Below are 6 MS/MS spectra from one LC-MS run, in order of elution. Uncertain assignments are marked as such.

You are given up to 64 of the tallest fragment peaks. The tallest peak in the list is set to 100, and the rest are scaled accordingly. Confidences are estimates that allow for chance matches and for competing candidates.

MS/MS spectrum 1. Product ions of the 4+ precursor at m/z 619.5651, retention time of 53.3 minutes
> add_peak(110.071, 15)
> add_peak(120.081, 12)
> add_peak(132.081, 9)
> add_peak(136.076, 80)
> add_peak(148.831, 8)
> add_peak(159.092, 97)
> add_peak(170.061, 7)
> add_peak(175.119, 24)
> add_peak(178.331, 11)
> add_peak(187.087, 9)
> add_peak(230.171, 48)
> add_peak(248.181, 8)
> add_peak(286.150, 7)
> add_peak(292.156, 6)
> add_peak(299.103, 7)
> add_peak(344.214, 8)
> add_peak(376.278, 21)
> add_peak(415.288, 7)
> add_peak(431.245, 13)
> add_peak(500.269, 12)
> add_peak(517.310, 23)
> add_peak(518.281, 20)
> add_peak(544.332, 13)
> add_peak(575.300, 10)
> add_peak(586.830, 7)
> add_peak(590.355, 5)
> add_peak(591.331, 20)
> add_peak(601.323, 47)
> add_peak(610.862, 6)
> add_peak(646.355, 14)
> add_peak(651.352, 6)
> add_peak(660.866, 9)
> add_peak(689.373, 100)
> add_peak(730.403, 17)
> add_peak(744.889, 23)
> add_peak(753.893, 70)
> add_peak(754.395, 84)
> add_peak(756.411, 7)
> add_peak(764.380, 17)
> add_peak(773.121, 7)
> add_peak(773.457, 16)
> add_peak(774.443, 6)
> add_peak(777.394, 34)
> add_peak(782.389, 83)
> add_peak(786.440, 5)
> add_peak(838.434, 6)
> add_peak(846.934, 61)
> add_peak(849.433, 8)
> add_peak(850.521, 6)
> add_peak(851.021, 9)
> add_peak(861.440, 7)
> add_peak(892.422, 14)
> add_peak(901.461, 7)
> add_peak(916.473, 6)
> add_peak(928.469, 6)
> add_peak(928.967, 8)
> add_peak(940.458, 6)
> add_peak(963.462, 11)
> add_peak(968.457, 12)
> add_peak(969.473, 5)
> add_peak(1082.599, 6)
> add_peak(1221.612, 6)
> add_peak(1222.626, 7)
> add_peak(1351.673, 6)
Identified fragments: 689.37 -> y(10)^2; 159.09 -> W immonium; 754.40 -> a(5); 782.39 -> b(5); 136.08 -> Y immonium; 753.89 -> y(11)^2; 846.93 -> y(12)^2; 230.17 -> cleaved tag; 777.39 -> y(6); 175.12 -> y(1); 517.31 -> y(4); 744.89 -> y(11)-18^2; 518.28 -> b(3); 764.38 -> b(5)-18; 646.36 -> y(5); 892.42 -> y(7); 544.33 -> int(EGK(tmt)); 431.25 -> b(2); 500.27 -> b(3)-18; 963.46 -> y(8); 660.87 -> y(9)^2; 344.21 -> b(1); 849.43 -> b(11)^2; 928.97 -> y(13)^2+i; 415.29 -> int(GK(tmt)); 286.15 -> y(2)-17; 928.47 -> y(13)^2
Candidates, best first:
1) (tmt)-NSSTYWEGK(tmt)ADMETLQR via the M+1 peak (confidence 99%)
Explained intensity: 71% | Backbone bonds with an ion: 14 of 16 | Species: Homo sapiens

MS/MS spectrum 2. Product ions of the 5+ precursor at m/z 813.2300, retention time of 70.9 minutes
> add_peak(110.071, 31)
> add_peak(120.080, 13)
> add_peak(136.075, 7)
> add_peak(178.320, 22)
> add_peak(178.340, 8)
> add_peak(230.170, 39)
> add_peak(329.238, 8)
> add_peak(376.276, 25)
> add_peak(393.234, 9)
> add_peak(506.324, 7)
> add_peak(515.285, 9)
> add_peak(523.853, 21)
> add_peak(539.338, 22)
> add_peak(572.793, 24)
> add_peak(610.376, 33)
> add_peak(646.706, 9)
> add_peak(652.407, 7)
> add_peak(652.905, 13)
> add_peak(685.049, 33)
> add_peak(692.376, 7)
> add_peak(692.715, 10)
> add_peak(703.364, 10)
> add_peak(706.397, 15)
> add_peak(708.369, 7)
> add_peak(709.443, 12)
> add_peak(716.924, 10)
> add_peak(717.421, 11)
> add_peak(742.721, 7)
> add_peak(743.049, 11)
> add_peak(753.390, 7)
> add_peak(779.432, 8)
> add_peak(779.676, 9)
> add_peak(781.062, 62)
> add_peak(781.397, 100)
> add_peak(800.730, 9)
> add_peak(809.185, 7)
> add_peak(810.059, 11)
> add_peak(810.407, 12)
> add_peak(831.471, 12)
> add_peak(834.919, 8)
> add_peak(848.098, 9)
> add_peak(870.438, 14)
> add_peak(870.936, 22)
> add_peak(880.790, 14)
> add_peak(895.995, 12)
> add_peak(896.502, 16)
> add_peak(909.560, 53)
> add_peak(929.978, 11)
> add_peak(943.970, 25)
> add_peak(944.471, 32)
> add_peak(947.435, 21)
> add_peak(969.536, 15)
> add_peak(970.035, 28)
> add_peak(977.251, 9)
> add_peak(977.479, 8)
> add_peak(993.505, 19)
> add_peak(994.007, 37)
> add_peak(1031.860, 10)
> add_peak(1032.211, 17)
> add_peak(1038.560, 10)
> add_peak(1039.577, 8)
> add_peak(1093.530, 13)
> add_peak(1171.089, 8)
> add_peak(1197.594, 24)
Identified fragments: 230.17 -> cleaved tag; 994.01 -> b(14)^2+i; 944.47 -> b(13)^2+i; 110.07 -> H immonium; 970.04 -> y(13)^2+i; 376.28 -> y(1); 943.97 -> b(13)^2; 870.94 -> b(12)^2+i; 947.44 -> b(6); 523.85 -> y(5)^2; 993.51 -> b(14)^2; 896.50 -> y(12)^2+i; 969.54 -> y(13)^2; 870.44 -> b(12)^2; 120.08 -> F immonium; 652.91 -> y(8)^2+i; 831.47 -> y(11)^2; 896.00 -> y(12)^2; 717.42 -> y(9)^2+i; 703.36 -> b(4); 692.72 -> y(14)^3+i; 1038.56 -> y(22)^3; 716.92 -> y(9)^2; 329.24 -> b(1); 834.92 -> b(11)^2; 136.08 -> Y immonium; 753.39 -> b(10)^2; 708.37 -> b(15)^3; 652.41 -> y(8)^2; 692.38 -> y(14)^3
Candidates, best first:
1) (tmt)-VVC(cam)DEN(deam)GSK(tmt)GYAFVHFETQEAADK(tmt)AIEK(tmt) via the M+2 peak (confidence 80%)
2) other (confidence 20%)

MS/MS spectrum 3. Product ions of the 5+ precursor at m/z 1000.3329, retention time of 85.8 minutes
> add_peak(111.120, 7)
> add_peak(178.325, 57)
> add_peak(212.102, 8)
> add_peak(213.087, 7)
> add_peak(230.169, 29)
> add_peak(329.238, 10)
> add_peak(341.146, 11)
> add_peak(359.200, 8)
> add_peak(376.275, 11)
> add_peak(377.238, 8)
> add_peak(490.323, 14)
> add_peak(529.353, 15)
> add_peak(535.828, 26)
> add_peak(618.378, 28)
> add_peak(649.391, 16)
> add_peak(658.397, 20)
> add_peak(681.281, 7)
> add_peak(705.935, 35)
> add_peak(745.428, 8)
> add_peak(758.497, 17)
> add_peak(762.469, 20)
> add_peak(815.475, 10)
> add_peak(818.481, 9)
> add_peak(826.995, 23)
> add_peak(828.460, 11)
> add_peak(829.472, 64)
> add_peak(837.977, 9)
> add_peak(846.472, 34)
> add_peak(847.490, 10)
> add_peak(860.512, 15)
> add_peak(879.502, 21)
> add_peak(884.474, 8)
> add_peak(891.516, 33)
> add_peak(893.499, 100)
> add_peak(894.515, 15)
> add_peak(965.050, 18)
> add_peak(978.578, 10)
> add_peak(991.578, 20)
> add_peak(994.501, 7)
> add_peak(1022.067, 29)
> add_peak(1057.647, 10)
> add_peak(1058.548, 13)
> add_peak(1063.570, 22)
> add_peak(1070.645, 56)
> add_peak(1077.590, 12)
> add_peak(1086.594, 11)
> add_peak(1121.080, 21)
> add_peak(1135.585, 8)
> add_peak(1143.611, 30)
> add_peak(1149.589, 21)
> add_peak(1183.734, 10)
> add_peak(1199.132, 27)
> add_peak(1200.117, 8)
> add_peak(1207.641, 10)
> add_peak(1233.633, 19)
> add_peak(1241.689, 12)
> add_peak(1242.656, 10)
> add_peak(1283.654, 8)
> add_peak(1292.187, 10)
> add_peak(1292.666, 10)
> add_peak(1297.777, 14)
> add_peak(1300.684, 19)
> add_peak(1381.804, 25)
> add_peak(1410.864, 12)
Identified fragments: 893.50 -> b(12)^2; 829.47 -> b(11)^2; 1070.65 -> y(8); 705.94 -> y(11)^2; 846.47 -> b(6); 891.52 -> y(14)^2; 1143.61 -> y(18)^2; 230.17 -> cleaved tag; 1022.07 -> y(16)^2; 1199.13 -> b(18)^2; 535.83 -> y(8)^2; 827.00 -> y(13)^2; 1063.57 -> b(15)^2; 1149.59 -> b(17)^2; 1121.08 -> b(16)^2; 658.40 -> b(4); 762.47 -> y(12)^2; 1300.68 -> b(10); 1233.63 -> b(19)-18^2; 965.05 -> y(15)^2; 649.39 -> y(10)^2; 860.51 -> y(6); 529.35 -> b(3); 1297.78 -> y(10); 1058.55 -> b(8); 1410.86 -> y(11); 1077.59 -> y(17)-18^2; 341.15 -> int(PNE); 828.46 -> b(6)-18; 1086.59 -> y(17)^2; 1207.64 -> y(19)^2; 1183.73 -> y(9); 329.24 -> b(1); 1242.66 -> b(19)^2; 1292.19 -> b(20)^2; 818.48 -> y(13)-17^2; 745.43 -> b(5); 212.10 -> int(PN); 359.20 -> y(3); 1283.65 -> b(20)-17^2; 213.09 -> int(PD)
Candidates, best first:
1) (tmt)-VTVESTPDLEK(tmt)QPNEN(deam)GVSVQNENFEEIINLPIGSK(tmt)PSR via the M+1 peak (confidence 85%)
2) other (confidence 15%)
Explained intensity: 73% | Backbone bonds with an ion: 28 of 38 | Species: Homo sapiens

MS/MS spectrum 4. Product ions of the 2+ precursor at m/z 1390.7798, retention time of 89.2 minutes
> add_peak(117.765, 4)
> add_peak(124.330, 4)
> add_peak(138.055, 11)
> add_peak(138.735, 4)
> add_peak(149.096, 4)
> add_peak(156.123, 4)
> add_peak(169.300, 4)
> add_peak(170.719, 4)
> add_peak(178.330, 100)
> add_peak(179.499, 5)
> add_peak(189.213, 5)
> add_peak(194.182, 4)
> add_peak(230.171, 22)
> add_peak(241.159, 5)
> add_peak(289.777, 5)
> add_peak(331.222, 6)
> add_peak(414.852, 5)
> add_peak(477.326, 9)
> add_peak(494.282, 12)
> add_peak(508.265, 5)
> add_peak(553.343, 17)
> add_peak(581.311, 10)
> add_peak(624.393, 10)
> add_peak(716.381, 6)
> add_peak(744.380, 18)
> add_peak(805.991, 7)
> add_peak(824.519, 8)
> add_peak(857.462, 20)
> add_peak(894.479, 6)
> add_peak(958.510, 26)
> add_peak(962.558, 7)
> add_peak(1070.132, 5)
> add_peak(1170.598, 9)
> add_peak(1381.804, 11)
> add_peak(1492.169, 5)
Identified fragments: 958.51 -> b(6); 230.17 -> cleaved tag; 857.46 -> b(5); 744.38 -> b(4); 494.28 -> b(2); 581.31 -> b(3); 624.39 -> y(3); 477.33 -> y(2); 1170.60 -> b(8); 824.52 -> y(5); 716.38 -> a(4); 331.22 -> b(1)
Candidates, best first:
1) (tmt)-TYSYLTPDLWK(tmt)ETVFTK(tmt) via the M+1 peak (confidence 99%)
Explained intensity: 40% | Backbone bonds with an ion: 10 of 16 | Species: Homo sapiens

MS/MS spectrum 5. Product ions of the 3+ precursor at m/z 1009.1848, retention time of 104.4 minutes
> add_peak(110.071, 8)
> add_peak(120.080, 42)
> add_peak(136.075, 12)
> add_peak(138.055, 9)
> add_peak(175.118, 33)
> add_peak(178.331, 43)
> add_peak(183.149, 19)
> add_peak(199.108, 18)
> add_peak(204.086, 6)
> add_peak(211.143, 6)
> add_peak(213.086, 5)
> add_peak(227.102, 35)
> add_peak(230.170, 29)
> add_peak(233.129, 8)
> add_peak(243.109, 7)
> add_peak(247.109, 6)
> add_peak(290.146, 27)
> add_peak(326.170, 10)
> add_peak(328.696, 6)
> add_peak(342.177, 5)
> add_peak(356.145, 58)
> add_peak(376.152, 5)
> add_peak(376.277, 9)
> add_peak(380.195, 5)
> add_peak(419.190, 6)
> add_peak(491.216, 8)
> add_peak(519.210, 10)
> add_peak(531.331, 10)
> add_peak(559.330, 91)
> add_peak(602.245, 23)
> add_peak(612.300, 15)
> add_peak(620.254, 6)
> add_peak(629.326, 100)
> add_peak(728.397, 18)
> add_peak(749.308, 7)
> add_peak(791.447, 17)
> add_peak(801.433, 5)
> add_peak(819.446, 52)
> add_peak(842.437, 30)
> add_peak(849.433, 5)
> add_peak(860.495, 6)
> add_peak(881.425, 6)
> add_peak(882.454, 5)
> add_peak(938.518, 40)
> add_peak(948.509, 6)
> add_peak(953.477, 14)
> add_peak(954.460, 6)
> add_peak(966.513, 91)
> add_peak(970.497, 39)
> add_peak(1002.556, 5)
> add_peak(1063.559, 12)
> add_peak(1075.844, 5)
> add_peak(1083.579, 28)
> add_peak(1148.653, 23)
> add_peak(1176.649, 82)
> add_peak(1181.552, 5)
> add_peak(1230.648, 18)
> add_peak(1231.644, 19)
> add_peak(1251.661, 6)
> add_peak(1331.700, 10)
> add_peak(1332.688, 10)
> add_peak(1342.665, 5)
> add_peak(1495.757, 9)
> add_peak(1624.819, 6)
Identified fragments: 629.33 -> y(5); 559.33 -> b(2); 966.51 -> b(5); 1176.65 -> b(7); 356.15 -> int(PEE); 819.45 -> b(4); 120.08 -> F immonium; 938.52 -> a(5); 970.50 -> y(8); 227.10 -> int(PE); 175.12 -> y(1); 842.44 -> y(7); 230.17 -> cleaved tag; 1083.58 -> y(9); 290.15 -> y(2); 1148.65 -> a(7); 1231.64 -> y(10)+i; 183.15 -> int(PI-28); 728.40 -> y(6); 1230.65 -> y(10); 199.11 -> int(PE-28); 791.45 -> a(4); 612.30 -> y(5)-17; 953.48 -> y(8)-17; 1063.56 -> b(6); 136.08 -> Y immonium; 1331.70 -> y(11); 531.33 -> a(2); 519.21 -> int(PEEY); 243.11 -> int(QN); 419.19 -> y(3); 211.14 -> int(PI); 948.51 -> b(5)-18; 328.70 -> b(3)^2; 620.25 -> int(PEEYT); 342.18 -> int(QNV); 801.43 -> b(4)-18
Candidates, best first:
1) (tmt)-EK(lac)PYFPIPEEYTFIQNVPLEDR (confidence 75%)
2) other (confidence 25%)

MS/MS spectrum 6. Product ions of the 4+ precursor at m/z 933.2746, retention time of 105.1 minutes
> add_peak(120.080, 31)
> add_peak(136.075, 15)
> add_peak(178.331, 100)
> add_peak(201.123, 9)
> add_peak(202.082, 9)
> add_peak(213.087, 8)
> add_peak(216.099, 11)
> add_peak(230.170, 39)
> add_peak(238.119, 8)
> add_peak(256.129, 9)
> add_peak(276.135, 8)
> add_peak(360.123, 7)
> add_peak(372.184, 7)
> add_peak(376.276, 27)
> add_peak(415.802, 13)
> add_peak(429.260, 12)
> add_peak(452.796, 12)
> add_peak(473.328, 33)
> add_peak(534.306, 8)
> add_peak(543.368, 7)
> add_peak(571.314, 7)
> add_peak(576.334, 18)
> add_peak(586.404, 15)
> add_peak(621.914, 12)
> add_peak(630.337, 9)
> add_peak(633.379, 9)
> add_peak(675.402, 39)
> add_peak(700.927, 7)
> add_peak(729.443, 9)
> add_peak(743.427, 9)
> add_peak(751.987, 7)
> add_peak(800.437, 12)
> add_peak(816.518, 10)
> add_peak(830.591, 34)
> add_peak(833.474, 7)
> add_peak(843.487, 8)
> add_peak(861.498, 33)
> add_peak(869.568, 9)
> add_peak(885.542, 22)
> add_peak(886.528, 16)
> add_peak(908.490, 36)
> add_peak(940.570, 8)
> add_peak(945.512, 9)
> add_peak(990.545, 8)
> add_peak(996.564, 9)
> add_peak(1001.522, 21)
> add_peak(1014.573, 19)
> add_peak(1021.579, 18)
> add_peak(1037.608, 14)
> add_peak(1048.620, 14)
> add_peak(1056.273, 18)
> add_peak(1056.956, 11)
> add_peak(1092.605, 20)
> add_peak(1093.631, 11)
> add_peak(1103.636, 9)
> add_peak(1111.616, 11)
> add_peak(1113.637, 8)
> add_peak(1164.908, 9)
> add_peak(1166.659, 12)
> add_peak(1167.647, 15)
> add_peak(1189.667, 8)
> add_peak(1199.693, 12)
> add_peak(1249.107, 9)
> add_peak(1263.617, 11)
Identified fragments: 230.17 -> cleaved tag; 908.49 -> b(6); 830.59 -> y(3); 120.08 -> F immonium; 376.28 -> y(1); 1092.61 -> b(8); 1021.58 -> b(7); 586.40 -> y(6)^2; 136.08 -> Y immonium; 1167.65 -> y(16)-17^2; 415.80 -> y(3)^2; 621.91 -> y(7)^2; 1103.64 -> y(15)-17^2; 751.99 -> y(9)^2; 543.37 -> b(3)
Candidates, best first:
1) (tmt)-VLTYSDLANTAQQSETFQFLADILPK(tmt)K(tmt) via the M+1 peak (confidence 85%)
2) (tmt)-VLTYSDLANTAQQSETFQ(deam)FLADILPK(tmt)K(tmt) (confidence 5%)
A deamidated peptide is hard to tell from a heavier isotope of the unmodified one.
Explained intensity: 30% | Backbone bonds with an ion: 9 of 26 | Species: Homo sapiens

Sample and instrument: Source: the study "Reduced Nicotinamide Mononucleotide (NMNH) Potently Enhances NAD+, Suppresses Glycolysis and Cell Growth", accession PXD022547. In terms of species, the sample is from Homo sapiens. Sample details: material: cultured cells. The protease here was trypsin. Setup: Orbitrap Fusion Lumos, HCD.